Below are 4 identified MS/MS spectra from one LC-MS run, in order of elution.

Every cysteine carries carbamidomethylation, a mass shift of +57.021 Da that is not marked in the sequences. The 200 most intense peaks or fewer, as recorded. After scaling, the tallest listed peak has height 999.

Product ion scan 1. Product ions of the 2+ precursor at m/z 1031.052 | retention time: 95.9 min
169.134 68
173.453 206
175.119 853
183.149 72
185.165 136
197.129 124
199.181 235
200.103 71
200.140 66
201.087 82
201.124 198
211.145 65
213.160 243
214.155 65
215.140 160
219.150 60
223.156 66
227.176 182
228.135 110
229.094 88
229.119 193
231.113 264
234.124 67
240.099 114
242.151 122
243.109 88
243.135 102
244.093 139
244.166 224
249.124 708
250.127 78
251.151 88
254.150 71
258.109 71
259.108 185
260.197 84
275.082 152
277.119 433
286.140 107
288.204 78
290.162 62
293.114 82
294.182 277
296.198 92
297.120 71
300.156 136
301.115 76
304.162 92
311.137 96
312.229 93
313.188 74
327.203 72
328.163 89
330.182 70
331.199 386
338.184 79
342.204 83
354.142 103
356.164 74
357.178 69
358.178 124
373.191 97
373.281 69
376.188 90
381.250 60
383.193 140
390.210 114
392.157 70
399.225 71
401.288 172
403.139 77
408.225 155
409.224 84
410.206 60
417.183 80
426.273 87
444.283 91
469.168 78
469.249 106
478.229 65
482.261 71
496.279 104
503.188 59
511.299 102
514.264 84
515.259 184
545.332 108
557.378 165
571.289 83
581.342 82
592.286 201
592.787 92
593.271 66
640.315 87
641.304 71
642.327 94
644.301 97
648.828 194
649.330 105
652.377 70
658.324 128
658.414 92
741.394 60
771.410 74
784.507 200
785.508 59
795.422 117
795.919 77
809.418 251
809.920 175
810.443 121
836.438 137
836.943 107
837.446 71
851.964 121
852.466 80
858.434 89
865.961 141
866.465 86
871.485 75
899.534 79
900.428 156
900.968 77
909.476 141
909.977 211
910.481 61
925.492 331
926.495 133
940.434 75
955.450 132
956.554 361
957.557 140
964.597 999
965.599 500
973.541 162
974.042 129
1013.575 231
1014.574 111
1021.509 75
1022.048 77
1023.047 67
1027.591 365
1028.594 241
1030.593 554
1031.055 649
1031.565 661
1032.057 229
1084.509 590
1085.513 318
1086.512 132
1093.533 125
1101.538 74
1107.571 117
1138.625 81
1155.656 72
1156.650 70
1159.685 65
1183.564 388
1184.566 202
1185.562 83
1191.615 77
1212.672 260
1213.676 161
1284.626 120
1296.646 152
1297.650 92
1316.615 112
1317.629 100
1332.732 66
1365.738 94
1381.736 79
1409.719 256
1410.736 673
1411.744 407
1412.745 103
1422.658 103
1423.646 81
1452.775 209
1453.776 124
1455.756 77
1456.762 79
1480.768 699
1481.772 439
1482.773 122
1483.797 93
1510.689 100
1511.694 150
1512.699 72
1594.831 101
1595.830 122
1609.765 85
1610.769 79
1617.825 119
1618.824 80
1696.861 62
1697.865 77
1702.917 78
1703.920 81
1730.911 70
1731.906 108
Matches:
  DLREPTNEVEILAHISPK, 0.98
Molecular formula: C90H149N25O30; Calculated monoisotopic mass: 2060.0902 Da; Intensity explained: 29%; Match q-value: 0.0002; Source protein: Outer membrane autotransporter barrel domain protein (HMPREF0397_0489, D5RBA4); Position in protein: 205-222; Precursor neutral mass: 2060.089 Da
Peak annotations: 244.17: y2; 331.20: y3; 444.28: y4; 581.34: y5; 652.38: y6; 973.54: y17^2+; 229.12: b2; 514.26: b4; 955.45: b8; 1183.56: b10; 592.29: b10^2+; 1296.65: b11; 648.83: b11^2+; 1409.72: b12; 1480.77: b13; 1617.83: b14; 809.42: b14^2+; 1730.91: b15; 865.96: b15^2+; 909.48: b16^2+; 313.19: y3-H2O; 426.27: y4-H2O; 640.32: b11-NH3^2+; 900.97: b16-NH3^2+; 201.12: a2; 1381.74: a12; 1452.78: a13; 1702.92: a15; 1022.05: precursor-H2O^2+; 1031.06: precursor^2+; 338.18: HIS internal; 342.20: VEI internal; 409.22: AHIS internal; 592.79: b10^2+ iso1; 649.33: b11^2+ iso1; 809.92: b14^2+ iso1; 866.47: b15^2+ iso1; 909.98: b16^2+ iso1; 910.48: b16^2+ iso2; 974.04: y17^2+ iso1; 1031.57: precursor^2+ iso1; 1184.57: b10 iso1; 1185.56: b10 iso2; 1297.65: b11 iso1; 1453.78: a13 iso1; 1481.77: b13 iso1; 1482.77: b13 iso2; 1618.82: b14 iso1; 1703.92: a15 iso1; 1731.91: b15 iso1

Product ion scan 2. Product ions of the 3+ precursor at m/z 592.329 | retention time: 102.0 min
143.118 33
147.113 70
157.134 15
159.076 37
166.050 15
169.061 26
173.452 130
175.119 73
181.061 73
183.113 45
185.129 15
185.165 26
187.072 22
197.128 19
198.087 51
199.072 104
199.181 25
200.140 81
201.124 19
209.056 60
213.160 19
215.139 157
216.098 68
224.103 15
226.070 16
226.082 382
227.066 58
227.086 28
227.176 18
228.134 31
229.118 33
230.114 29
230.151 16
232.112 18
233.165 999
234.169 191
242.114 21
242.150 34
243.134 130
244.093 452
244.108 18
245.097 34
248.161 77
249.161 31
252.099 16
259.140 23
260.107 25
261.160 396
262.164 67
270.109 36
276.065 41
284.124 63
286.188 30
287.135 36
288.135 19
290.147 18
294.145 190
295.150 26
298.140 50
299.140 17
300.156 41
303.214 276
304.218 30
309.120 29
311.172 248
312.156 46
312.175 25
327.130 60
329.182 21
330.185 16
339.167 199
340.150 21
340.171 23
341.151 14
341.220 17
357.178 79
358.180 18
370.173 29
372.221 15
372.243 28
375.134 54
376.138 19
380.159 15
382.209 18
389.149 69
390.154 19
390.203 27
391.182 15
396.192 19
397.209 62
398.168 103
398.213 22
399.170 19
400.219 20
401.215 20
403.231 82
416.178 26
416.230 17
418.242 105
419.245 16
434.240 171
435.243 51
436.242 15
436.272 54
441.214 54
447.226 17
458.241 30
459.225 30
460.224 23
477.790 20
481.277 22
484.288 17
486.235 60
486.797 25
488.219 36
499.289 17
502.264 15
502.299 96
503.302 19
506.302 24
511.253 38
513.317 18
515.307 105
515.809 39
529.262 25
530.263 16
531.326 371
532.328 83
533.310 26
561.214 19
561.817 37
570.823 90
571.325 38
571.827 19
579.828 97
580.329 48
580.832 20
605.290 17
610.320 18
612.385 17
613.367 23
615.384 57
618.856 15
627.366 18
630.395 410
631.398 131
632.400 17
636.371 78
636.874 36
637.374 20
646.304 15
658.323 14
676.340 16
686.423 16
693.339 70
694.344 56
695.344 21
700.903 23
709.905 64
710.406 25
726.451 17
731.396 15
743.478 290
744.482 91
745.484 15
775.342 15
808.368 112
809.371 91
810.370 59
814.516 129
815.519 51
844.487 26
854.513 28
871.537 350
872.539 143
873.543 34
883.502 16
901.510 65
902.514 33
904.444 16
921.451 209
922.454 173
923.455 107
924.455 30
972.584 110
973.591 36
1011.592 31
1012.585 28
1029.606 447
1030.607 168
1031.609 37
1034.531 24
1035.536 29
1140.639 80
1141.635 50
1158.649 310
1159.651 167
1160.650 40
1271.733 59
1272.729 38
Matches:
  ENIFLEGTGALVLDRK, 0.99
Molecular formula: C79H131N21O25; Calculated monoisotopic mass: 1773.9625 Da; Intensity explained: 67%; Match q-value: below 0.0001; Source protein: Amidinotransferase (HMPREF0397_0388, D5RB03); Position in protein: 134-149; Precursor neutral mass: 1773.965 Da
Peak annotations: 147.11: y1; 303.21: y2; 418.24: y3; 531.33: y4; 630.40: y5; 743.48: y6; 372.24: y6^2+; 814.52: y7; 871.54: y8; 436.27: y8^2+; 972.58: y9; 486.80: y9^2+; 1029.61: y10; 515.31: y10^2+; 1158.65: y11; 579.83: y11^2+; 1271.73: y12; 636.37: y12^2+; 709.91: y13^2+; 244.09: b2; 357.18: b3; 904.44: b8; 286.19: y2-NH3; 401.22: y3-NH3; 513.32: y4-H2O; 612.39: y5-H2O; 613.37: y5-NH3; 726.45: y6-NH3; 854.51: y8-NH3; 477.79: y9-H2O^2+; 1011.59: y10-H2O; 506.30: y10-H2O^2+; 1140.64: y11-H2O; 570.82: y11-H2O^2+; 627.37: y12-H2O^2+; 700.90: y13-H2O^2+; 226.08: b2-H2O; 227.07: b2-NH3; 339.17: b3-H2O; 340.15: b3-NH3; 486.24: b4-H2O; 216.10: a2; 329.18: a3; 157.13: AL-CO internal; 159.08: GT internal; 169.06: EG-H2O internal; 185.13: AL internal; 185.17: LV-CO internal; 187.07: EG internal; 200.14: NI-CO internal; 201.12: LD-CO internal; 213.16: LV internal; 215.14: LE-CO internal; 228.13: NI internal; 229.12: LD internal; 230.11: TGA internal; 233.17: IF-CO internal; 242.15: GAL internal; 243.13: LE internal; 261.16: IF internal; 287.14: GTGA internal; 300.16: LEG internal; 341.22: GALV internal; 390.20: FLE internal; 447.23: FLEG internal; 484.29: VLDR internal; 227.09: b2-H2O iso1; 234.17: IF-CO internal iso1; 245.10: b2 iso1; 262.16: IF internal iso1; 304.22: y2 iso1; 340.17: b3-H2O iso1; 358.18: b3 iso1; 419.25: y3 iso1; 515.81: y10^2+ iso1; 532.33: y4 iso1; 571.33: y11-H2O^2+ iso1; 571.83: y11-H2O^2+ iso2; 580.33: y11^2+ iso1; 580.83: y11^2+ iso2; 631.40: y5 iso1; 632.40: y5 iso2; 636.87: y12^2+ iso1; 637.37: y12^2+ iso2; 710.41: y13^2+ iso1; 744.48: y6 iso1; 745.48: y6 iso2; 815.52: y7 iso1; 872.54: y8 iso1; 873.54: y8 iso2; 973.59: y9 iso1; 1030.61: y10 iso1; 1031.61: y10 iso2; 1141.64: y11-H2O iso1; 1159.65: y11 iso1; 1160.65: y11 iso2; 1272.73: y12 iso1

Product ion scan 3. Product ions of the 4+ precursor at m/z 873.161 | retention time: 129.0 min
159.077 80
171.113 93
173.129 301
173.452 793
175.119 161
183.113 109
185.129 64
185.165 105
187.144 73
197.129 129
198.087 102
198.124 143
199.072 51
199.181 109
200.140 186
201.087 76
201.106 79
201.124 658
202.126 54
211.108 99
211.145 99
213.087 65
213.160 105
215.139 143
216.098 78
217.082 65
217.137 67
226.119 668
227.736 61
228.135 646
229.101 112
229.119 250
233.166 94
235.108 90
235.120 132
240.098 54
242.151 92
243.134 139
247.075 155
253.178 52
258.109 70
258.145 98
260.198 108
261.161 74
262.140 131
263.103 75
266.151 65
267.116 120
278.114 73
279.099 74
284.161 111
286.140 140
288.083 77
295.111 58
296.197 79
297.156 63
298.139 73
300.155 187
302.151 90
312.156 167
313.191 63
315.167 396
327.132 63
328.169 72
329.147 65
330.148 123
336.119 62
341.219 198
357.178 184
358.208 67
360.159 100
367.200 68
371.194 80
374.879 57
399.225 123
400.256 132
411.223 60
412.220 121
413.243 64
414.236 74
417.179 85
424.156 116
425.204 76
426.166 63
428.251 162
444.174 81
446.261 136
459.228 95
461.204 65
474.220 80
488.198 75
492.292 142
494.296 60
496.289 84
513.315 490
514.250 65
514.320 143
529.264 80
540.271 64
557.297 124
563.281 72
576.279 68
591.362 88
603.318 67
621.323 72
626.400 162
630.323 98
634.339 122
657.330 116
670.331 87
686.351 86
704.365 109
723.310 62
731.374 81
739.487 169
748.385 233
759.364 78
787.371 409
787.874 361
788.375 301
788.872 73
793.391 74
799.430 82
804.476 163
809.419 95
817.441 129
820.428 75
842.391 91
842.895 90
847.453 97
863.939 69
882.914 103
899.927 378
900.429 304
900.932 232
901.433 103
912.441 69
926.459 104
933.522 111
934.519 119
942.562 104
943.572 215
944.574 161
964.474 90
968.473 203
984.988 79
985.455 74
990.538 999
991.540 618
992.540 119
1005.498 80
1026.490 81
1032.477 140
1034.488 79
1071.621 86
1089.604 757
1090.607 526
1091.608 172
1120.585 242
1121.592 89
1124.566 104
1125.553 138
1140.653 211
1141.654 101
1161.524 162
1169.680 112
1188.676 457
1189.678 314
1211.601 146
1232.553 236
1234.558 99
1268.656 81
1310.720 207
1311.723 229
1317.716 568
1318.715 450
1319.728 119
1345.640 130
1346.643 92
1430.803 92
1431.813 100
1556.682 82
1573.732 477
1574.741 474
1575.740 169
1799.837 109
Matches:
  VQIFDTLMDLDDDGIPQPMLAESWERPDDK, 0.90
Molecular formula: C152H233N37O53S2; Calculated monoisotopic mass: 3488.6116 Da; Intensity explained: 24%; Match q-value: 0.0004; Source protein: ABC transporter, substrate-binding protein, family 5 (oppA3, D5RBV3); Position in protein: 66-95; Precursor neutral mass: 3488.615 Da
Peak annotations: 262.14: y2; 474.22: y4; 630.32: y5; 759.36: y6; 1032.48: y8; 1161.52: y9; 1232.55: y10; 1345.64: y11; 1573.73: y13; 787.37: y13^2+; 899.93: y15^2+; 984.99: y17^2+; 228.14: b2; 341.22: b3; 603.32: b5; 704.37: b6; 817.44: b7; 229.10: y4-NH3^2+; 842.39: y14-H2O^2+; 211.11: b2-NH3; 686.35: b6-H2O; 799.43: b7-H2O; 200.14: a2; 286.14: DGI internal; 288.08: DDG internal; 360.16: LMD internal; 461.20: DTLM internal; 787.87: y13^2+ iso1; 788.38: y13^2+ iso2; 788.87: y13^2+ iso3; 842.90: y14-H2O^2+ iso1; 900.43: y15^2+ iso1; 900.93: y15^2+ iso2; 901.43: y15^2+ iso3; 1346.64: y11 iso1; 1574.74: y13 iso1; 1575.74: y13 iso2

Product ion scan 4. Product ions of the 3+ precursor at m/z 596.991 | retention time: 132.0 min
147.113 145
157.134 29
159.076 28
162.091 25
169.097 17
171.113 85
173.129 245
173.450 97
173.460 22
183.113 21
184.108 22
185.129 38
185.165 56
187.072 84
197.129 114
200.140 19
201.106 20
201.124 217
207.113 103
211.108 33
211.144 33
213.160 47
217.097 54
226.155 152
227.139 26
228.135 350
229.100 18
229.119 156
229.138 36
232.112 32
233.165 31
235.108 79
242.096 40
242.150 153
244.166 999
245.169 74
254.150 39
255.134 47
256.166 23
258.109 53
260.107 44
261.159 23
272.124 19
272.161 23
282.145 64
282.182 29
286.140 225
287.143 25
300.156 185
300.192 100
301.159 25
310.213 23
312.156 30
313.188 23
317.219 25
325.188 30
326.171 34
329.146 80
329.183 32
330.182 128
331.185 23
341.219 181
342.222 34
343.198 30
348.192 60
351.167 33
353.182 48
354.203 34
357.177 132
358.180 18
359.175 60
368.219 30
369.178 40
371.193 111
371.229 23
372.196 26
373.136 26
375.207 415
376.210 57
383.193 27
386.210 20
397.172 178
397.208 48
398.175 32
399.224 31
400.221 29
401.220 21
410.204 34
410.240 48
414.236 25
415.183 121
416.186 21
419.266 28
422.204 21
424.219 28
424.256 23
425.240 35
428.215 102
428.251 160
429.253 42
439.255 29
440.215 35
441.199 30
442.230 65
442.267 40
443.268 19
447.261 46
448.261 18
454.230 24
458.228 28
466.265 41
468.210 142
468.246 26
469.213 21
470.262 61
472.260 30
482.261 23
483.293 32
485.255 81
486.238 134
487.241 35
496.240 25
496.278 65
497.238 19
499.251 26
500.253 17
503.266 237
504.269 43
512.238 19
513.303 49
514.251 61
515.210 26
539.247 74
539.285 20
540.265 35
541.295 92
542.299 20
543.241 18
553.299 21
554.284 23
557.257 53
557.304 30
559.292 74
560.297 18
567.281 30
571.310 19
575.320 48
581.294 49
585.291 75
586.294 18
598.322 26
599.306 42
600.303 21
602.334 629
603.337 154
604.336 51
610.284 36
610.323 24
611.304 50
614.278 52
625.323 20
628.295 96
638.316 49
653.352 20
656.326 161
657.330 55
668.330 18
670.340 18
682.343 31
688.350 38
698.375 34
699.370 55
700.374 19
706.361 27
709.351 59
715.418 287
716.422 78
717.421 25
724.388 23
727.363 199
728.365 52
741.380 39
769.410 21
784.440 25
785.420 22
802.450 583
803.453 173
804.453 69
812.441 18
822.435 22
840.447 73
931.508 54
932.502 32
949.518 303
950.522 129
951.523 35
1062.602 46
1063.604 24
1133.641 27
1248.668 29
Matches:
  AAVEGLDALFSIVQMPK, 0.99
Molecular formula: C81H133N19O24S; Calculated monoisotopic mass: 1787.9492 Da; Intensity explained: 73%; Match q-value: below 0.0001; Source protein: N5-carboxyaminoimidazole ribonucleotide mutase (purE, D5RA31); Position in protein: 88-104; Precursor neutral mass: 1787.951 Da
Peak annotations: 147.11: y1; 244.17: y2; 375.21: y3; 503.27: y4; 602.33: y5; 715.42: y6; 802.45: y7; 949.52: y8; 1062.60: y9; 1133.64: y10; 1248.67: y11; 242.15: b3; 371.19: b4; 428.22: b5; 541.30: b6; 656.33: b7; 727.36: b8; 840.45: b9; 226.16: y2-H2O; 227.14: y2-NH3; 485.26: y4-H2O; 486.24: y4-NH3; 784.44: y7-H2O; 785.42: y7-NH3; 931.51: y8-H2O; 353.18: b4-H2O; 410.20: b5-H2O; 638.32: b7-H2O; 709.35: b8-H2O; 822.44: b9-H2O; 343.20: a4; 400.22: a5; 513.30: a6; 699.37: a8; 157.13: AL-CO internal; 159.08: EG-CO internal; 171.11: AV internal; 173.13: SI-CO internal; 183.11: SI-H2O internal; 185.13: AL internal; 185.17: IV-CO internal; 187.07: EG internal; 200.14: VQ-CO internal; 201.11: MP-CO internal; 201.12: SI internal; 207.11: FS-CO internal; 211.11: VE-H2O internal; 213.16: IV internal; 217.10: FS-H2O internal; 228.14: VQ internal; 229.10: MP internal; 229.12: VE internal; 232.11: QM-CO internal; 233.17: LF-CO internal; 235.11: FS internal; 260.11: QM internal; 261.16: LF internal; 282.15: AVE-H2O internal; 282.18: SIV-H2O internal; 286.14: VEG internal; 300.16: AVE internal; 300.19: SIV internal; 330.18: LFS-H2O internal; 341.22: IVQ internal; 348.19: LFS internal; 357.18: AVEG internal; 359.18: VQM internal; 399.22: VEGL internal; 415.18: EGLD internal; 428.25: SIVQ internal; 447.26: FSIV internal; 472.26: IVQM internal; 229.14: VQ internal iso1; 245.17: y2 iso1; 287.14: VEG internal iso1; 301.16: AVE internal iso1; 331.19: LFS-H2O internal iso1; 342.22: IVQ internal iso1; 358.18: AVEG internal iso1; 372.20: b4 iso1; 376.21: y3 iso1; 416.19: EGLD internal iso1; 429.25: SIVQ internal iso1; 448.26: FSIV internal iso1; 487.24: y4-NH3 iso1; 504.27: y4 iso1; 542.30: b6 iso1; 603.34: y5 iso1; 604.34: y5 iso2; 657.33: b7 iso1; 700.37: a8 iso1; 716.42: y6 iso1; 717.42: y6 iso2; 728.37: b8 iso1; 803.45: y7 iso1; 804.45: y7 iso2; 950.52: y8 iso1; 951.52: y8 iso2; 1063.60: y9 iso1

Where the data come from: This sample is of Fusobacterium nucleatum subsp. nucleatum ATCC 23726 origin. Conditions of this sample: strain: ATCC 23726; material: cells; genome: NZ_CP028109.1. Protein digestion was performed with trypsin. These are HCD spectra acquired on Orbitrap Fusion.